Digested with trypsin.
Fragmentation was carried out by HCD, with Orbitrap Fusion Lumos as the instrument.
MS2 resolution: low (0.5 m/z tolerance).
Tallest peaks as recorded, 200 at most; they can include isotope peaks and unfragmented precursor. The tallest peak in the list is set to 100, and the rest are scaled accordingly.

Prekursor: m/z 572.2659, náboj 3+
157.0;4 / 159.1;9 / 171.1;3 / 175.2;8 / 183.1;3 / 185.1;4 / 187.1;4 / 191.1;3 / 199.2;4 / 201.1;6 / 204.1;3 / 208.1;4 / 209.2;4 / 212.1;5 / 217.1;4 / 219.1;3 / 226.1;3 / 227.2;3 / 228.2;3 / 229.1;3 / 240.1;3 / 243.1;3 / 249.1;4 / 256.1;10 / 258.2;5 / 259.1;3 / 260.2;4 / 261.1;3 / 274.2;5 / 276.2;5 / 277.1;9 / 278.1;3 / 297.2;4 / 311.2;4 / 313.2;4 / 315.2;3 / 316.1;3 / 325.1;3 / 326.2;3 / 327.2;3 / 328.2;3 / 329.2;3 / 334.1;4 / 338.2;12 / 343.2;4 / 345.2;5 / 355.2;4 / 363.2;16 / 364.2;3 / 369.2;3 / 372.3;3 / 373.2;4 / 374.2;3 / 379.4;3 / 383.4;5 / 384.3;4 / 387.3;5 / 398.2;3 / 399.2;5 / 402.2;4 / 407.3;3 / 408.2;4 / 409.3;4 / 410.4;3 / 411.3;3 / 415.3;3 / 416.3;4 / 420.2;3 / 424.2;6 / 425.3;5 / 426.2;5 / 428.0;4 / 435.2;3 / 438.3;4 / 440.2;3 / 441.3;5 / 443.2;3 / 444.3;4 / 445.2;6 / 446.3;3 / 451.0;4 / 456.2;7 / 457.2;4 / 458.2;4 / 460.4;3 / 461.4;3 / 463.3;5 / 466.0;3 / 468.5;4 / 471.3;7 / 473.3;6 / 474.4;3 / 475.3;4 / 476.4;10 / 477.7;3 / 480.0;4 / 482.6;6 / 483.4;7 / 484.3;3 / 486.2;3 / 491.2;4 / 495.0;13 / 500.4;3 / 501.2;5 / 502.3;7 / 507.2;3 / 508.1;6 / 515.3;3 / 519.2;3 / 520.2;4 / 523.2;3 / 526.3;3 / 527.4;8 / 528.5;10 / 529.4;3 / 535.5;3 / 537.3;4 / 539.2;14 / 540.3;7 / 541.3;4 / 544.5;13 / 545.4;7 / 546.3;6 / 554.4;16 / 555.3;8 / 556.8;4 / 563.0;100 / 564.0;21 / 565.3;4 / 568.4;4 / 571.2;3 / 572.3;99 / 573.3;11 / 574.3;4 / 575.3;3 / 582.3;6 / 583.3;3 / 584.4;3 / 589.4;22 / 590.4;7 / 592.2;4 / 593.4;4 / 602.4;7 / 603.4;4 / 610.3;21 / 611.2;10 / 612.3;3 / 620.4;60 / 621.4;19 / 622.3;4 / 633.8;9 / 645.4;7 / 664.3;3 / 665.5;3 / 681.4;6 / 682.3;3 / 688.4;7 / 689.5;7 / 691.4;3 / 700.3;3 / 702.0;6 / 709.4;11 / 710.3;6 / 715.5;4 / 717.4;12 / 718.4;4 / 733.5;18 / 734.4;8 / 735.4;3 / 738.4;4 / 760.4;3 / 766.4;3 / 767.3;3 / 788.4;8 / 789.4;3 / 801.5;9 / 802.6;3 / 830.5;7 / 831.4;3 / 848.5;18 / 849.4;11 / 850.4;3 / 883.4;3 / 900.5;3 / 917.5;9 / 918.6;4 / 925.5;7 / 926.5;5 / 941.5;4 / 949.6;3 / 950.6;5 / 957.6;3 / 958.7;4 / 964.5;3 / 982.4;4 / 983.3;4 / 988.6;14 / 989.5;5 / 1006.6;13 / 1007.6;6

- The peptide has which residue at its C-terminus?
  Lysine, K.

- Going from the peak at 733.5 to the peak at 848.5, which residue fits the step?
  The residue mass of aspartate (D) is 115.0, which matches the gap of 115.0.

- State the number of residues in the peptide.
  It contains 16 residues.

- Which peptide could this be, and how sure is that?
  M[Oxidation]EFDAVGTDLGSISEK, 99%

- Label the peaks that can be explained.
  b2 (277.1); y3 (363.2); y3 isotope (364.2); b3 (424.2); y4 (476.4); y10-H2O++ (495.0); b4 (539.2); y11-H2O++ (544.5); b5 (610.3); b5 isotope (611.2); y6 (620.4); y6 isotope (621.4); b6 (709.4); b6 isotope (710.3); y7 (733.5); y7 isotope (734.4); b7 (766.4); y8 (848.5); y9 (949.6); b9 (982.4); y10-H2O (988.6); y10-H2O isotope (989.5); y10 (1006.6); y10 isotope (1007.6)

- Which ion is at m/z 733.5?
  m/z 733.5, ion y7, the last 7 residues (LGSISEK), charge 1+.